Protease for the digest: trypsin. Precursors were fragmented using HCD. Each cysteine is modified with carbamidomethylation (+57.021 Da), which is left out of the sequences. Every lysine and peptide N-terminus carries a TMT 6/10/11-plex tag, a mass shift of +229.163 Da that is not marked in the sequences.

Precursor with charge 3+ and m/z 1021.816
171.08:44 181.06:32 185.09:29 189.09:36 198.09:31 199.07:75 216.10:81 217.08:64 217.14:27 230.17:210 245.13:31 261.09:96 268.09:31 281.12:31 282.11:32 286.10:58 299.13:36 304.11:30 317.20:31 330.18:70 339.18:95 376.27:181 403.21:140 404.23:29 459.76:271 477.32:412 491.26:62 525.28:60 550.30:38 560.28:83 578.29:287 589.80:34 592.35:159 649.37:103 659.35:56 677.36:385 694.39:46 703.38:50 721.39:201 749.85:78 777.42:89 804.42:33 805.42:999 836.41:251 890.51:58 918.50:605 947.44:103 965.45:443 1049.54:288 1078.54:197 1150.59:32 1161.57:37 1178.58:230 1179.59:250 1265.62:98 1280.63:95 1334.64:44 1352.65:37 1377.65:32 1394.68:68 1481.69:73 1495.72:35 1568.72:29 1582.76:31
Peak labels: 376.27 y1 +K, 477.32 y2 +T, 592.35 y3 +D, 721.39 y4 +E, 836.41 y5 +D, 965.45 y6 +E, 1078.54 y7 +I, 1179.59 y8 +T, 1280.63 y9 +T, 1394.68 y10 +N, 1495.72 y11 +T, 1582.76 y12 +S, 317.20 b1 +S, 404.23 b2 +S, 491.26 b3 +S, 578.29 b4 +S, 677.36 b5 +V, 805.42 b6 +Q, 918.50 b7 +L, 1049.54 b8 +M, 1178.58 b9 +E, 1265.62 b10 +S, 1352.65 b11 +S, 1481.69 b12 +E, 1568.72 b13 +S, 703.38 y4-H2O, 947.44 y6-H2O, 1377.65 y10-NH3, 560.28 b4-H2O, 659.35 b5-H2O, 1334.64 b11-H2O, 550.30 a4, 649.37 a5, 777.42 a6, 890.51 a7, 1150.59 a9, 171.08 internal ST-H2O, 189.09 internal ST, 198.09 internal TN-H2O, 199.07 internal ES-H2O, 216.10 internal TN, 217.08 internal ES, 217.14 internal LM-CO, 245.13 internal LM, 261.09 internal ME, 286.10 internal ESS-H2O, 304.11 internal ESS, 230.17 cleaved tag
Top candidate: SSSSVQLMESSESTNTTIEDEDTK
How sure: 99%
Mods: only the fixed ones | Chemical formula: C118[13C]8H209N29[15N]2O54S | Calculated mass: 3062.4491 Da | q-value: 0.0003 | Order not fixed by the main ion series: none